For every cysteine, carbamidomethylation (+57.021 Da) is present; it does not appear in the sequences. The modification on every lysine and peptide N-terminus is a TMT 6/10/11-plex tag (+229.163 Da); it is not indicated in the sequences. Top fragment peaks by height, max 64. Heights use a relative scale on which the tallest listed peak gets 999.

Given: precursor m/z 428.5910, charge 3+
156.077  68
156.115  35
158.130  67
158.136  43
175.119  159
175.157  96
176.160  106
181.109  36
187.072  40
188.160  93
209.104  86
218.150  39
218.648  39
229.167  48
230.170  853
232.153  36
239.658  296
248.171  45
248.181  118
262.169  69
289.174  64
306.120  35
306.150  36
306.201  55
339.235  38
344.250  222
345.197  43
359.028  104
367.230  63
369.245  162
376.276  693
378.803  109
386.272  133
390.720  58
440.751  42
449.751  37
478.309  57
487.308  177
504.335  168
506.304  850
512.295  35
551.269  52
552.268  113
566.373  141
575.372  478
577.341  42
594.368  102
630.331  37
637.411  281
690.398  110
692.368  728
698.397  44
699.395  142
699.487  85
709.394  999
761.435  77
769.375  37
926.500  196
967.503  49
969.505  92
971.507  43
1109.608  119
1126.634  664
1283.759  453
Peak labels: b4+ = 709.394, cleaved tag = 230.170, b2-NH3+ = 506.304, b4-NH3+ = 692.368, y1+ = 376.276, y3+ = 575.372, precursor+ = 1283.759, y2-NH3+ = 487.308, y2+ = 504.335, a3+ = 566.373, b1+ = 386.272, y4+ = 690.398, b3+ = 594.368, internal HA = 209.104, y5+ = 761.435, b2++ = 262.169, b3-NH3++ = 289.174, b5++ = 390.720, b3-NH3+ = 577.341, internal AD = 187.072, y6++ = 449.751, internal HA-CO = 181.109
Rank 1: RHADAQK (confidence 99%)
Modified residues: only the fixed ones
Molecular formula: C49[13C]8H96N16[15N]2O15
Calculated monoisotopic mass: 1282.7512 Da
Mass error: +0.0 ppm
Matched intensity: 60%
Bond coverage: 6 of 6
Neutral mass: 1282.751 Da
Order not shown by the fragments: none

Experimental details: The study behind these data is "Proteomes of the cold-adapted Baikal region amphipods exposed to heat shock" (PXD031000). The protease here was trypsin. The experiment used Q Exactive as its mass spectrometer. The software merged each recognised isotope cluster into one peak at charge 1.